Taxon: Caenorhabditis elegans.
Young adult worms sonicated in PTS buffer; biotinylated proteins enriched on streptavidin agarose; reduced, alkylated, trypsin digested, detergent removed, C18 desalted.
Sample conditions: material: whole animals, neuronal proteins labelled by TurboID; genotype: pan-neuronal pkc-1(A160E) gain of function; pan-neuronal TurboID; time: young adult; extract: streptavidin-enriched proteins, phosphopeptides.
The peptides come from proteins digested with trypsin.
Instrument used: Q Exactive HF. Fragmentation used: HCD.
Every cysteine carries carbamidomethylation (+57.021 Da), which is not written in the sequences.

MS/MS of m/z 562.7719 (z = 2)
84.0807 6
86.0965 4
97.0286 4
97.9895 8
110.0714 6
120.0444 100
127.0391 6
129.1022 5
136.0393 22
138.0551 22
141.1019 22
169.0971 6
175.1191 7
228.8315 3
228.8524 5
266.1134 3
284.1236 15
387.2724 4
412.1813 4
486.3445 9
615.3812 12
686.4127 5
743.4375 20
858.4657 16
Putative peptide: S[Phospho]VDGAEVVLR
P(correct): 0.99
Mass error: +1.6 ppm
Intensity explained: 32%
Bond coverage: 7 of 9
From protein: Rho-GAP domain-containing protein (rga-6, O01443)
Protein positions: 306-315
Observed mass: 1123.529 Da
Order not fixed by the main ion series: S1-V2, V8-L9
Peaks accounted for: 743.4375 [y7] | 858.4657 [y8] | 284.1236 [b3-H3PO4] | 615.3812 [y5] | 486.3445 [y4] | 175.1191 [y1] | 169.0971 [b2-H3PO4] | 686.4127 [y6] | 86.0965 [imm. L/I] | 412.1813 [b5-H3PO4] | 387.2724 [y3]